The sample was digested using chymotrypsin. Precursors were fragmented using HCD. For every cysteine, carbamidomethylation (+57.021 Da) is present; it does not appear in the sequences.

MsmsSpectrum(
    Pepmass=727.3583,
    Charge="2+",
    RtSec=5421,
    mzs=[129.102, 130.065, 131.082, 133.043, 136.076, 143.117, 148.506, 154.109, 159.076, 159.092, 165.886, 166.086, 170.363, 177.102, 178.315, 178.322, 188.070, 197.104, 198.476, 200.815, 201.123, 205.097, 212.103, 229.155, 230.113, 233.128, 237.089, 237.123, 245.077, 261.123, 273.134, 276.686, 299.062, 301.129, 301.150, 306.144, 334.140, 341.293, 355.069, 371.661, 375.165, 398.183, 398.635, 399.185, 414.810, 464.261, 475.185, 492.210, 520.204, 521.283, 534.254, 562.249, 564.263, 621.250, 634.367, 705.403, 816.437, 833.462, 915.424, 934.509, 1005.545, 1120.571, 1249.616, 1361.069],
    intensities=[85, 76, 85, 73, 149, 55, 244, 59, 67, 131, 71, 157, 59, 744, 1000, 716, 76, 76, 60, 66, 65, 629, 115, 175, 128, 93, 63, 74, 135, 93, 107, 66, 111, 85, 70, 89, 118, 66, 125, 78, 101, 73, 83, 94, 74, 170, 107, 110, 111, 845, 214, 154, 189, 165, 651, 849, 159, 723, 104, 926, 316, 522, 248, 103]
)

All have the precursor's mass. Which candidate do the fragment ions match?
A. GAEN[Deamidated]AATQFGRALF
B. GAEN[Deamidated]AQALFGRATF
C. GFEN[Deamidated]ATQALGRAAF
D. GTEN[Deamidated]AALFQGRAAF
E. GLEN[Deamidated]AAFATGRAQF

Answer: C
Matched ions (b and y): 1 for A, 1 for B, 15 for C, 5 for D and 2 for E.

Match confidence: very strong, 99%
Labelled peaks: 166.086 y1 | 177.102 a2 | 205.097 b2 | 212.103 int(TQ-H2O) | 230.113 int(TQ) | 237.123 y2 | 245.077 int(EN[Deamidated]) | 301.150 int(ATQ) | 306.144 a3 | 334.140 b3 | 464.261 y4 | 492.210 a5 | 520.204 b5 | 521.283 y5 | 621.250 b6 | 634.367 y6 | 705.403 y7 | 816.437 y8-NH3 | 833.462 y8 | 915.424 b9-H2O | 934.509 y9 | 1005.545 y10 | 1120.571 y11 | 1249.616 y12